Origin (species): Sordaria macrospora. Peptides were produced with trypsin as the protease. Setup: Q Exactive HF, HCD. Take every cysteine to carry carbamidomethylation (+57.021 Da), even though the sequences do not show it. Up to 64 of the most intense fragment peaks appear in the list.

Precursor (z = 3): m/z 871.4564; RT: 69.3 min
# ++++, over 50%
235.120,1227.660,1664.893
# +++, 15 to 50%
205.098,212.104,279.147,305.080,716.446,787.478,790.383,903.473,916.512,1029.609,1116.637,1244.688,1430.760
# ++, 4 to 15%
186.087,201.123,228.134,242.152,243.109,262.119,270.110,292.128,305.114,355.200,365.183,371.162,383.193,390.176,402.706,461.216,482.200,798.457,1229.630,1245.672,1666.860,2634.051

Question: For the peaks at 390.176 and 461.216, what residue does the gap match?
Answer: The spacing of 71.040 matches alanine (A), whose residue mass is 71.037.

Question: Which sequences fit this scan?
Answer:
#1 FGGQATESAVPHWQSLEAPLFALR (fairly high)

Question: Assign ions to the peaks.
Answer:
716.446,y6
787.478,y7
916.512,y8
1029.609,y9
1116.637,y10
1244.688,y11
1430.760,y12
1664.893,y14
205.098,b2
262.119,b3
390.176,b4
461.216,b5
1227.660,y11-NH3
186.087,int. GQ
201.123,int. SL
235.120,int. PH
243.109,int. GGQ
355.200,int. SAVP